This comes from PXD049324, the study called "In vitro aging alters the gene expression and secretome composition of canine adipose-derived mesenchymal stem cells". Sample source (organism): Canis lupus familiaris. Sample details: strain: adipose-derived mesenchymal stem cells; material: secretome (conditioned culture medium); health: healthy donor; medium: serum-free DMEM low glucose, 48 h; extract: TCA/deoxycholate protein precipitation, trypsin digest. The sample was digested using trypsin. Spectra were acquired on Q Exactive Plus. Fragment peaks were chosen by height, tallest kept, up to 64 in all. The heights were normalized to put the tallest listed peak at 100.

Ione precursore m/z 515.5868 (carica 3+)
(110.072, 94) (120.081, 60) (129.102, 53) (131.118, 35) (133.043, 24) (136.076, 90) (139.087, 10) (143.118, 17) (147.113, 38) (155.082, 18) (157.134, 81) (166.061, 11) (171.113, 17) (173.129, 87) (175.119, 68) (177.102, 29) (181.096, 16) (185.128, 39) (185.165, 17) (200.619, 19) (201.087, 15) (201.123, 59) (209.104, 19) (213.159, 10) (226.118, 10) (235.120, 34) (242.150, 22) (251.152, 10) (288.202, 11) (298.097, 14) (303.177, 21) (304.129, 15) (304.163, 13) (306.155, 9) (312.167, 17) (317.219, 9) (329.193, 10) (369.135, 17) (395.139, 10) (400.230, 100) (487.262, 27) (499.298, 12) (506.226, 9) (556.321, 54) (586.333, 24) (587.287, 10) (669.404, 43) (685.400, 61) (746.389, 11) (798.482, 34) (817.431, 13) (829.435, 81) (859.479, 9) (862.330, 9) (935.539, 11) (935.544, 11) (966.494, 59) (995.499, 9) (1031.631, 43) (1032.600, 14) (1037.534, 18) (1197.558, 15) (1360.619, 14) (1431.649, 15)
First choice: LAYC[+57.0215]AHC[+57.0215]LGVPGAR 99%
Matched peaks:
(110.072, 94)(imm H) (120.081, 60)(unknown) (129.102, 53)(unknown) (131.118, 35)(unknown) (133.043, 24)(imm C(cam)) (136.076, 90)(imm Y) (139.087, 10)(unknown) (143.118, 17)(int. LG-28) (147.113, 38)(unknown) (155.082, 18)(int. PG) (157.134, 81)(a2) (166.061, 11)(unknown) (171.113, 17)(int. LG) (173.129, 87)(unknown) (175.119, 68)(y1) (177.102, 29)(unknown) (181.096, 16)(unknown) (185.128, 39)(b2) (185.165, 17)(unknown) (200.619, 19)(y4^2) (201.087, 15)(unknown) (201.123, 59)(unknown) (209.104, 19)(int. AH) (213.159, 10)(unknown) (226.118, 10)(int. PGA) (235.120, 34)(unknown) (242.150, 22)(unknown) (251.152, 10)(unknown) (288.202, 11)(unknown) (298.097, 14)(int. HC[+57.0215]) (303.177, 21)(y3) (304.129, 15)(unknown) (304.163, 13)(unknown) (306.155, 9)(unknown) (312.167, 17)(unknown) (317.219, 9)(unknown) (329.193, 10)(unknown) (369.135, 17)(int. C[+57.0215]AH) (395.139, 10)(int. AYC[+57.0215]) (400.230, 100)(y4) (487.262, 27)(unknown) (499.298, 12)(y5) (506.226, 9)(unknown) (556.321, 54)(y6) (586.333, 24)(unknown) (587.287, 10)(unknown) (669.404, 43)(y7) (685.400, 61)(unknown) (746.389, 11)(unknown) (798.482, 34)(unknown) (817.431, 13)(unknown) (829.435, 81)(y8) (859.479, 9)(unknown) (862.330, 9)(unknown) (935.539, 11)(unknown) (935.544, 11)(unknown) (966.494, 59)(y9) (995.499, 9)(unknown) (1031.631, 43)(unknown) (1032.600, 14)(unknown) (1037.534, 18)(y10) (1197.558, 15)(y11) (1360.619, 14)(y12) (1431.649, 15)(y13)